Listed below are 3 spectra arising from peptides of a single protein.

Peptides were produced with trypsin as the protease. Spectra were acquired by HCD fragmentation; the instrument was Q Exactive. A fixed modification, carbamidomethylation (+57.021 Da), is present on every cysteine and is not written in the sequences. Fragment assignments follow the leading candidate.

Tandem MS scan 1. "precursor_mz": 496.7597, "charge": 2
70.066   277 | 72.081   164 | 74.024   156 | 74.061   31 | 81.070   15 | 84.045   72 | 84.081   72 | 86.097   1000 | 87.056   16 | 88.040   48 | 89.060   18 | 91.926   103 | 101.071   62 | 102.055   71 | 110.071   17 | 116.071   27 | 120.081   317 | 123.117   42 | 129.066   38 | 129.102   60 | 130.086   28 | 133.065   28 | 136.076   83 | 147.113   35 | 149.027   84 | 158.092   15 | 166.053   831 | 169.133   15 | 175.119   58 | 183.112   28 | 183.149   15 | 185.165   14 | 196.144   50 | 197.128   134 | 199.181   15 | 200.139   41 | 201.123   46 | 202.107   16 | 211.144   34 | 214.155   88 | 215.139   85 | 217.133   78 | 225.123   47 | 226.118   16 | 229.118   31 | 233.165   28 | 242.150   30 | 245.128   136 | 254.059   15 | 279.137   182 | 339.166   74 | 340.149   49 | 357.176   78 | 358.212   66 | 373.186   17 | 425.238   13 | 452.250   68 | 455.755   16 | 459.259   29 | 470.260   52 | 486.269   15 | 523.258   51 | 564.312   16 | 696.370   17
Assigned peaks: 166.053 (y1 +M[+15.9949]) | 279.137 (y2 +L) | 523.258 (y4 +PF) | 242.150 (b2 +QI) | 357.176 (b3 +D) | 470.260 (b4 +L) | 102.055 (y1-CH4SO) | 215.139 (y2-CH4SO) | 459.259 (y4-CH4SO) | 225.123 (b2-NH3) | 339.166 (b3-H2O) | 340.149 (b3-NH3) | 452.250 (b4-H2O) | 696.370 (b6-H2O) | 101.071 (a1) | 214.155 (a2) | 183.149 (internal-LP-CO) | 201.123 (internal-ID-CO) | 211.144 (internal-LP) | 217.133 (internal-PF-CO) | 229.118 (internal-ID) | 245.128 (internal-PF) | 358.212 (internal-LPF) | 70.066 (Imm-P) | 84.045 (Imm-Q-NH3) | 86.097 (Imm-L/I) | 88.040 (Imm-D) | 120.081 (Imm-F)
Peptide candidates:
- QIDLPFLM[+15.9949] (99%)

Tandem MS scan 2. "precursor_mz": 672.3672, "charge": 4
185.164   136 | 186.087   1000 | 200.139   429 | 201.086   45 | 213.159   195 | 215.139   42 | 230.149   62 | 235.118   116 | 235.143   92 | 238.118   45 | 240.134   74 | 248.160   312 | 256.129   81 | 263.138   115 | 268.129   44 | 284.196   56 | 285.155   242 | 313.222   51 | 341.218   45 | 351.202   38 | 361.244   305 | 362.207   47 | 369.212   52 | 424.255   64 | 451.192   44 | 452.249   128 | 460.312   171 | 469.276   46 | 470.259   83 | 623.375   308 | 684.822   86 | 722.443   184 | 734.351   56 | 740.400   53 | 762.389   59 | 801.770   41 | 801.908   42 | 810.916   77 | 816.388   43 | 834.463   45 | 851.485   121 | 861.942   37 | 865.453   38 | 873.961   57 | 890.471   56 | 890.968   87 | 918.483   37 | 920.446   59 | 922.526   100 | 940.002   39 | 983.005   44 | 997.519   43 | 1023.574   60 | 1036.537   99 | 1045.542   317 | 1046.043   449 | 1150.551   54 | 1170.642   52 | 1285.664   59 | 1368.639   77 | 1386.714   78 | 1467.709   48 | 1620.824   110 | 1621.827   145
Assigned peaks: 248.160 (y2 +TK) | 361.244 (y3 +L) | 460.312 (y4 +V) | 623.375 (y5 +Y) | 722.443 (y6 +V) | 851.485 (y7 +E) | 922.526 (y8 +A) | 1023.574 (y9 +T) | 1170.642 (y10 +F) | 1285.664 (y11 +N[+0.9840]) | 1386.714 (y12 +T) | 762.389 (y13(2+) +H) | 1620.824 (y14 +P) | 810.916 (y14(2+)) | 1045.542 (y19(2+)) | 834.463 (y23(3+)) | 186.087 (b2 +GQ) | 285.155 (b3 +V) | 469.276 (b5 +LA) | 918.483 (b18(2+)) | 983.005 (b19(2+) +E) | 230.149 (y2-H2O) | 801.908 (y14-H2O(2+)) | 1036.537 (y19-H2O(2+)) | 268.129 (b3-NH3) | 452.249 (b5-NH3) | 873.961 (b17-H2O(2+)) | 185.164 (internal-VL-CO) | 200.139 (internal-AK) | 201.086 (internal-AE) | 213.159 (internal-VL) | 215.139 (internal-TI) | 235.118 (internal-PH) | 235.143 (internal-VY-CO) | 238.118 (internal-PGT-H2O) | 256.129 (internal-PGT) | 263.138 (internal-VY) | 284.196 (internal-VLA) | 313.222 (internal-LAK) | 341.218 (internal-QVL) | 362.207 (internal-VYV) | 369.212 (internal-PGTI) | 451.192 (internal-PHTN[+0.9840]) | 470.259 (internal-PGTIT) | 1046.043 (y19(2+) iso1) | 1621.827 (y14 iso1)
Peptide candidates:
- GQVLAKPGTITPHTN[+0.9840]FTAEVYVLTK (99%)

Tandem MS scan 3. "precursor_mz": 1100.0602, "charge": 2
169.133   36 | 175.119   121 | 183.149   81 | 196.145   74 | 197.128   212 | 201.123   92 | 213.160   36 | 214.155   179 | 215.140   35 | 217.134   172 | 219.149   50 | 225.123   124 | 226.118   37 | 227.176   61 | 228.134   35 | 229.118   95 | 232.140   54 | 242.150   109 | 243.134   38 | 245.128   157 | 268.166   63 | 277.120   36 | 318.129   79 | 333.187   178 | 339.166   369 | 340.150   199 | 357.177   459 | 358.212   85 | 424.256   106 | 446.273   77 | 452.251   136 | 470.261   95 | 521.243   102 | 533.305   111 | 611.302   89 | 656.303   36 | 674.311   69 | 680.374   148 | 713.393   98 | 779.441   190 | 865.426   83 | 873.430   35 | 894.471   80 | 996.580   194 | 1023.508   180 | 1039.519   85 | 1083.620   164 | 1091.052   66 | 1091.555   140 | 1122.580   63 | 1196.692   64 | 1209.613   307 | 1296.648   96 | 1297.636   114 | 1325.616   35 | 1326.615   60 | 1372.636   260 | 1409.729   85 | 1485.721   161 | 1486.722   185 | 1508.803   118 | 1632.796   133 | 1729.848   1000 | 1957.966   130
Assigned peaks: 175.119 (y1 +R) | 232.140 (y2 +G) | 333.187 (y3 +T) | 446.273 (y4 +I) | 533.305 (y5 +S) | 680.374 (y6 +F) | 779.441 (y7 +V) | 894.471 (y8 +D) | 1023.508 (y9 +E) | 1122.580 (y10 +V) | 1209.613 (y11 +S) | 1372.636 (y12 +M[+31.9898]) | 1485.721 (y13 +L) | 1632.796 (y14 +F) | 1729.848 (y15 +P) | 865.426 (y15(2+)) | 1957.966 (y17 +DL) | 242.150 (b2 +QI) | 357.177 (b3 +D) | 470.261 (b4 +L) | 225.123 (b2-NH3) | 339.166 (b3-H2O) | 340.150 (b3-NH3) | 452.251 (b4-H2O) | 214.155 (a2) | 1091.052 (p-H2O(2+)) | 197.128 (internal-IT-H2O) | 201.123 (internal-SI) | 215.140 (internal-IT) | 217.134 (internal-PF-CO) | 229.118 (internal-ID) | 245.128 (internal-PF) | 277.120 (internal-LM[+31.9898]) | 358.212 (internal-LPF) | 521.243 (internal-PFLM[+31.9898]) | 1091.555 (p-H2O(2+) iso1) | 1486.722 (y13 iso1)
Peptide candidates:
- QIDLPFLM[+31.9898]SVEDVFSITGR (90%)

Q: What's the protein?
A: Elongation factor Tu (tuf, L7VVM9, Thermoclostridium stercorarium).

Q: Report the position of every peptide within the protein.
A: QIDLPFLM (213-220), QIDLPFLMSVEDVFSITGR (213-231), GQVLAKPGTITPHTNFTAEVYVLTK (298-322).

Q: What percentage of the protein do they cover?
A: The protein has 402 residues and they cover 44 of them (11%).